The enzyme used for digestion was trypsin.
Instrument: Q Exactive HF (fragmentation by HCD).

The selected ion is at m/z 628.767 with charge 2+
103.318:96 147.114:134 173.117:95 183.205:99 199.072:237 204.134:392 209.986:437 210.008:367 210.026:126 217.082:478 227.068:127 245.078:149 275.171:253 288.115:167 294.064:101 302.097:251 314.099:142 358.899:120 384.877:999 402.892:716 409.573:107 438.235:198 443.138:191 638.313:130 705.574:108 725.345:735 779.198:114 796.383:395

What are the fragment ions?
| m/z | ion |
|---|---|
| 147.114 | y1 +K |
| 204.134 | y2 +G |
| 275.171 | y3 +A |
| 438.235 | y4 +Y |
| 638.313 | y6 +EA |
| 725.345 | y7 +S |
| 796.383 | y8 +A |
| 245.078 | b2 +ED |
| 227.068 | b2-H2O |
| 314.099 | b3-H2O |
| 443.138 | b4-H2O |
| 217.082 | a2 |

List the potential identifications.
1) EDSEASEAYAGK 99%